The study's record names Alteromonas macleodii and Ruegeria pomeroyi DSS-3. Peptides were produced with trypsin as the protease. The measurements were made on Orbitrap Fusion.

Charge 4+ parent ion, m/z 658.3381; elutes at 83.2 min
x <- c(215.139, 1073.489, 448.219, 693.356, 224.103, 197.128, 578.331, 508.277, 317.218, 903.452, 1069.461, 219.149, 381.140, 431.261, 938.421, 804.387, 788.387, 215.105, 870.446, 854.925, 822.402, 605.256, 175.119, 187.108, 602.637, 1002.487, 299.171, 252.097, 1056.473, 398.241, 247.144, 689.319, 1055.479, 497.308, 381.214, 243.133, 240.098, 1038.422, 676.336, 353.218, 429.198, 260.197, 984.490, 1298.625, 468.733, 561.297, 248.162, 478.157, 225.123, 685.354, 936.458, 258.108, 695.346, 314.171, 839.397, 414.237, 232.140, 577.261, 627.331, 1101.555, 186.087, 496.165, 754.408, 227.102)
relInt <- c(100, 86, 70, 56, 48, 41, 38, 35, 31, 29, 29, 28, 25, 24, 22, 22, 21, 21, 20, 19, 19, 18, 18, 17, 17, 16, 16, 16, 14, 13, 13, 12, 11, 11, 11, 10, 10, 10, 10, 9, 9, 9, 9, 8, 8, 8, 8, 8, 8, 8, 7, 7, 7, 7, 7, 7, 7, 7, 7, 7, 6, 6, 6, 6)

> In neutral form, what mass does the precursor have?
First m/z − 1.00728, then × 4: 2629.323 Da.

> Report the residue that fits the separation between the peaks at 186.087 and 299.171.
Subtraction gives 113.084, which matches the residue mass of leucine or isoleucine (L/I) (113.084).

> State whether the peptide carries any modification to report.
No.

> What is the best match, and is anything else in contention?
QGLVVEQAPPETLFHNPQHPYTK [confident]

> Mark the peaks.
ion	m/z
y2	248.162
y4	508.277
y7	870.446
y8	984.490
y14(2+)	854.925
y15(2+)	903.452
y15(3+)	602.637
b2	186.087
b3	299.171
b4	398.241
b5	497.308
b7	754.408
y5-H2O	627.331
b4-NH3	381.214
b20-H2O(2+)	1101.555

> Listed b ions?
b2, b3, b4, b5 and b7.